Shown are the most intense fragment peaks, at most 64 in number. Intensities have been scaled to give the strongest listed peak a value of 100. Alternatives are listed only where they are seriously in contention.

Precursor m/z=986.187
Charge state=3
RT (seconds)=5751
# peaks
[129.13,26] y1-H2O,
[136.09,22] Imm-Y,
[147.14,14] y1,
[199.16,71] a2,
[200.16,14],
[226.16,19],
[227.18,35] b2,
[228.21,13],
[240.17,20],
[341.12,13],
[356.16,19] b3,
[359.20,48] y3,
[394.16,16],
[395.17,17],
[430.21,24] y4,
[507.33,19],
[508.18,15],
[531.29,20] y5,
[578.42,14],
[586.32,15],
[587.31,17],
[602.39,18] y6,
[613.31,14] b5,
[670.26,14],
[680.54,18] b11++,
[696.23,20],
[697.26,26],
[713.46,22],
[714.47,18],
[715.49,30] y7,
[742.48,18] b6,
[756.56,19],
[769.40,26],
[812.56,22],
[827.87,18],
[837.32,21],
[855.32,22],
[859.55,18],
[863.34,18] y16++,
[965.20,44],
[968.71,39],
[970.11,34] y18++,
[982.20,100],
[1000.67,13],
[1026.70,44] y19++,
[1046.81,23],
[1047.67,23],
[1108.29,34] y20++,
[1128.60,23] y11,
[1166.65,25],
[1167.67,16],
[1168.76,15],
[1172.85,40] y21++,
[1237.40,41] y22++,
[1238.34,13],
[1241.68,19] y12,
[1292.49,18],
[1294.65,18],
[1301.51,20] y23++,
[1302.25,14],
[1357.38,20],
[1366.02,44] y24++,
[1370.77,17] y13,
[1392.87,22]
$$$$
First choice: LIEQEEYLNVQVKELEANVLATAPDK
Conf.: 99%
PTMs: none
Molecular formula: C131H214N32O45
Matched intensity: 46%
Backbone bonds with an ion: 18 of 25
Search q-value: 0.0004
From protein: Structural maintenance of chromosomes protein 4 (SMC4, Q9NTJ3)
Residues: 828-853
Organism: Homo sapiens
Neutral mass: 2955.539 Da

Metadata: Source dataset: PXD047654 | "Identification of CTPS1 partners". Species: Homo sapiens. Experimental condition: strain: HEK293T; material: cells; extract: GFP-Trap immunoprecipitate, on-bead tryptic digest. Digestion enzyme: trypsin. These are HCD spectra acquired on Orbitrap Fusion. The fragment scans are low resolution (about ±0.5 m/z).